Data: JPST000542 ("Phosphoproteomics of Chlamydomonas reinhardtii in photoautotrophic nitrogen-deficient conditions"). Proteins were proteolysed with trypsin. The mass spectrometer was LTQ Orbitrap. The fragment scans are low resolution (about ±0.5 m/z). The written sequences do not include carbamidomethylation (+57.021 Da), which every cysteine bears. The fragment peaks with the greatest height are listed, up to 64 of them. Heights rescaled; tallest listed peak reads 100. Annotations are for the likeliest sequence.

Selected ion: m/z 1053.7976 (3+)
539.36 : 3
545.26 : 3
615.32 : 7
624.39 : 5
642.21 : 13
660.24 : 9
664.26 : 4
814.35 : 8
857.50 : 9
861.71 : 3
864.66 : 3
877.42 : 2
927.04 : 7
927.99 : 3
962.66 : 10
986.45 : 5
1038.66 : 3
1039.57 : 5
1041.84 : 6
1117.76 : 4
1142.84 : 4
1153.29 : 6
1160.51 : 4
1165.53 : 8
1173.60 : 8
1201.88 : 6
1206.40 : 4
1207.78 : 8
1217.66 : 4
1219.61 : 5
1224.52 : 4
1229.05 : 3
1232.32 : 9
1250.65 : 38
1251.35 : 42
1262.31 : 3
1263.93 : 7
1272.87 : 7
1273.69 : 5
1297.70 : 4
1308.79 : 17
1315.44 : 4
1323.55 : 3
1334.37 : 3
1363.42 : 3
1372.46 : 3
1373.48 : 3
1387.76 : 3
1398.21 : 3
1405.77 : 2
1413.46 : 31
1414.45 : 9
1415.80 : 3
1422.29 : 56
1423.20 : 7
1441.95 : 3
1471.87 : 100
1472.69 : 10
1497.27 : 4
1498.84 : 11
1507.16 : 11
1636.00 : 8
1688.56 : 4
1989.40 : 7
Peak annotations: y6 = 615.32; y8 = 857.50; y9 = 986.45; y13 = 1472.69; y20(2+) = 1173.60; y22(2+) = 1250.65; b7 = 660.24; b9 = 814.35; b12 = 1219.61; b23(2+) = 1272.87; b24(2+) = 1308.79; b25(2+) = 1372.46; b26(2+) = 1422.29; b27(2+) = 1471.87; b28(2+) = 1507.16; y17-NH3(2+) = 962.66; b7-H2O = 642.21; b23-H2O(2+) = 1263.93; b25-H3PO4(2+) = 1323.55; b26-H2O(2+) = 1413.46; b22-H2O(2+) or b22-NH3(2+) = 1207.78
Top hit: GVETGSEPGLEYDADS[+79.9663]EDELEELAQVVAK
Estimated probability: 0.90
Other candidates: none
Formula: C130H204N31O58P
Calculated monoisotopic mass: 3158.3704 Da
Precursor mass error: +0.2 ppm
Intensity explained: 61%
Neutral mass: 3158.371 Da
Order not shown by the fragments: G1-E7, P8-G9, L10-Y12, D13-S16, E17-L20, E22-L23